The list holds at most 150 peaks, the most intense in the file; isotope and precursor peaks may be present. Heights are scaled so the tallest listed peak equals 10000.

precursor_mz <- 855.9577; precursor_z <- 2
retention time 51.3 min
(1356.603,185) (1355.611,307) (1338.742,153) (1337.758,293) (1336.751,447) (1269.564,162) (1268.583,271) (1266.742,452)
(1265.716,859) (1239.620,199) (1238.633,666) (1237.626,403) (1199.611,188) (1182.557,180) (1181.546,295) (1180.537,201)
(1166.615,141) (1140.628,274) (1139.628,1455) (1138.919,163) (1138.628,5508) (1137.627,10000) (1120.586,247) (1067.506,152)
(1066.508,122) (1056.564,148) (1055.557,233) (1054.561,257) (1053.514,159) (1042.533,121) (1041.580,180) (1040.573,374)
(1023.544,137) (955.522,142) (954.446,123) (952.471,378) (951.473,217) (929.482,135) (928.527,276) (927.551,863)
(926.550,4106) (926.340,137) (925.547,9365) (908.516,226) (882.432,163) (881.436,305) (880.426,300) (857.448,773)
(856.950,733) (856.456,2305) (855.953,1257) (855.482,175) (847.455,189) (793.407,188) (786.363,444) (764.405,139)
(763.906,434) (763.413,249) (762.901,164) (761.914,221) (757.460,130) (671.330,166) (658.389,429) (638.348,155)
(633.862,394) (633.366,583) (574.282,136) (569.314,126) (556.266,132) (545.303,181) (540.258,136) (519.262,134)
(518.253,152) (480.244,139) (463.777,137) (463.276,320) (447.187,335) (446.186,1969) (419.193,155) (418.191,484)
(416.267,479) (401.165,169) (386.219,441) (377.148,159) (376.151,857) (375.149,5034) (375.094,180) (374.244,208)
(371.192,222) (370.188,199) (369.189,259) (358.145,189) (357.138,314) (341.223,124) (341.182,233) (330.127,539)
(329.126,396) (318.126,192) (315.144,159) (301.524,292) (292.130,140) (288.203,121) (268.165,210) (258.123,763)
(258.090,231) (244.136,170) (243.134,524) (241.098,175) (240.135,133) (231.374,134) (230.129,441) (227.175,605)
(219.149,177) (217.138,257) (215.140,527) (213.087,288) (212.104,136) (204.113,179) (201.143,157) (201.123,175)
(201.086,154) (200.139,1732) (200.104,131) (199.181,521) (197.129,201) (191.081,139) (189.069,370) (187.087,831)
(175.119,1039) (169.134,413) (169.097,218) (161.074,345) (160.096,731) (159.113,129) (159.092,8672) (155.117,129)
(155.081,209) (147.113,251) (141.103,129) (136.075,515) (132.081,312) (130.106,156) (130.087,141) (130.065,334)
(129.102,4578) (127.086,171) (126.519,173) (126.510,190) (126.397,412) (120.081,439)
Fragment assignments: 141.103 [internal PA-28], 159.092 [W immonium], 160.096 [W immonium M+1], 161.074 [a2], 169.097 [internal PA], 175.119 [y1], 189.069 [b2], 200.139 [internal AK], 201.143 [internal AK M+1], 213.087 [internal PD], 215.140 [internal LE-28], 230.129 [internal WA-28], 243.134 [internal LE], 244.136 [internal LE M+1], 258.123 [internal WA], 268.165 [internal PAV], 288.203 [y2], 318.126 [internal MW], 341.182 [internal KPD], 357.138 [b3-18], 371.192 [internal LEQ], 375.149 [b3], 376.151 [b3 M+1], 386.219 [internal WAK], 416.267 [y3], 418.191 [a4], 419.193 [a4 M+1], 446.186 [b4], 447.187 [b4 M+1], 463.276 [y8(2+)], 463.777 [y8(2+) M+1], 480.244 [internal PDPAV], 518.253 [b10-18(2+)], 545.303 [y4], 556.266 [b5-18], 569.314 [y10(2+)], 574.282 [b5], 633.366 [y11(2+)], 633.862 [y11(2+) M+1], 638.348 [internal PAVLEQ], 658.389 [y5], 671.330 [b6], 757.460 [y6], 761.914 [y13(2+)], 786.363 [b7], 847.455 [precursor-17(2+)], 855.953 [precursor(2+)], 856.456 [precursor(2+) M+1], 908.516 [y8-17], 925.547 [y8], 926.550 [y8 M+1], 927.551 [y8 M+2], 954.446 [b9], 1023.544 [y9-17], 1040.573 [y9], 1041.580 [y9 M+1], 1053.514 [b10], 1120.586 [y10-17], 1137.627 [y10], 1138.628 [y10 M+1], 1139.628 [y10 M+2], 1140.628 [y10 M+3], 1166.615 [b11], 1265.716 [y11], 1336.751 [y12], 1337.758 [y12 M+1]
Rank 1: GMWAKPDPAVLEQLR [99%]
Formula: C77H123N21O21S; Calculated monoisotopic mass: 1709.8923 Da; Error: +5.0 ppm; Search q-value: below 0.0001

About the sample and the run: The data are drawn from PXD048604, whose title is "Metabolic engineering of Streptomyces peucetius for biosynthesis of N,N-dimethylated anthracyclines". The sample material stems from Streptomyces peucetius subsp. caesius. The protein sample was treated with trypsin for digestion. Precursors were fragmented using HCD; instrument: Q Exactive HF.